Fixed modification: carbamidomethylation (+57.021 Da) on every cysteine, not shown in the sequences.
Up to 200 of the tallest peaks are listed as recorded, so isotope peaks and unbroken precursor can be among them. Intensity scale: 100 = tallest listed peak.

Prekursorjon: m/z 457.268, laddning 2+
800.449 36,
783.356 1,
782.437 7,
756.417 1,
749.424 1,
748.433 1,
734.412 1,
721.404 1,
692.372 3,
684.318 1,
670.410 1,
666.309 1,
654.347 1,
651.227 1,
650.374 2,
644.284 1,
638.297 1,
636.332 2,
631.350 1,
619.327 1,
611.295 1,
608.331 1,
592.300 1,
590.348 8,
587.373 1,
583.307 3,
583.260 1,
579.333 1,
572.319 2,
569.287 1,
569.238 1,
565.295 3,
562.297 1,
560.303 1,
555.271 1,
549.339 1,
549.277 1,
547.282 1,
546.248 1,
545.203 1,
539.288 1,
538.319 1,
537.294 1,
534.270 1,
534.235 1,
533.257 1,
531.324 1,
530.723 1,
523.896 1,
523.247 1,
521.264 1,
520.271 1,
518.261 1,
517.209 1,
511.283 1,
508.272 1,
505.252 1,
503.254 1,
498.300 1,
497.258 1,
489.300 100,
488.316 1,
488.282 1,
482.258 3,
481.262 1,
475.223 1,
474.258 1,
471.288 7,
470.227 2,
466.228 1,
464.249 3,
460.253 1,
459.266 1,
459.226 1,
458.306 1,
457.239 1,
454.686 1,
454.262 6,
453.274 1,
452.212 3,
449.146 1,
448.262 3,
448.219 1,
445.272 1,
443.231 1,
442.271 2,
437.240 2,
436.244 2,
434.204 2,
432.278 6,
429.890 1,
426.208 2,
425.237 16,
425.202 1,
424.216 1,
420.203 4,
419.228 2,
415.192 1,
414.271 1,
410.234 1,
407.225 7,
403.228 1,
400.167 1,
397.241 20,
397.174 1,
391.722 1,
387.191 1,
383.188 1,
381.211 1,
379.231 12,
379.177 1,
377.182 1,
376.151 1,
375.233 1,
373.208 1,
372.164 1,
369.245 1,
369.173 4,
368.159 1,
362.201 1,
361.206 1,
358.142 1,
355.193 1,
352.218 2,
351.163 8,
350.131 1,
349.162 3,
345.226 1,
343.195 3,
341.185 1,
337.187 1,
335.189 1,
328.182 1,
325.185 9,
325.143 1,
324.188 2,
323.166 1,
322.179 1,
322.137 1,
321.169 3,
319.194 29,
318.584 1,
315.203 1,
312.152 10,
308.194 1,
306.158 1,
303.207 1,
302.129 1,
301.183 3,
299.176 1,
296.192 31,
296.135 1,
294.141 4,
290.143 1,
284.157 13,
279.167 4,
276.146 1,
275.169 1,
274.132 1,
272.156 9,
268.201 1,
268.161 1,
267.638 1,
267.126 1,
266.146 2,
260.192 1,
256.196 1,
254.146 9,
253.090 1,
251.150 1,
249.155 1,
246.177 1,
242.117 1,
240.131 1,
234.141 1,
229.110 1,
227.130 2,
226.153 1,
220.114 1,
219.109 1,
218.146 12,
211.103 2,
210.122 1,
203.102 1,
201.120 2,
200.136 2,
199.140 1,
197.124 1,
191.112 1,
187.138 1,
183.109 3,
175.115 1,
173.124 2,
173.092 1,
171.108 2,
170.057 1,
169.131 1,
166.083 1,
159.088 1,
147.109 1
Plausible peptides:
  LD[-18.0106]LTGLTAK: 0.90
Modified residues: dehydration on D2
Chemical formula: C41H72N10O13
Calculated monoisotopic mass: 912.5280 Da
Matched intensity: 65%
Bond coverage: 8 of 8
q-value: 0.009
Protein's organism: Pseudomonas phage
Marked peaks: y1 (147.109), y2 (218.146), y3 (319.194), y4 (432.278), y5 (489.300), y6 (590.348), y7²⁺ (352.218), y8 (800.449), b2 (211.103), b3 (324.188), b4 (425.237), b5 (482.258), y2-H2O (200.136), y2-NH3 (201.120), y3-H2O (301.183), y4-H2O (414.271), y5-H2O (471.288), y8-H2O (782.437), y8-H2O²⁺ (391.722), b4-H2O (407.225), b5-H2O (464.249), a2 (183.109), a3 (296.192), a4 (397.241), a5 (454.262), prec-H2O²⁺ (448.262), int. TA (173.092), int. LTG-H2O (254.146), int. LTG (272.156), int. D[-18.0106]LT-H2O (294.141), int. D[-18.0106]LT (312.152), int. GLTA (343.195), int. D[-18.0106]LTG (369.173), int. TGLT (373.208)

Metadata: The sample under study is from Pseudomonas phage LUZ19. Peptides were produced with trypsin as the protease. Spectrometer: impact II.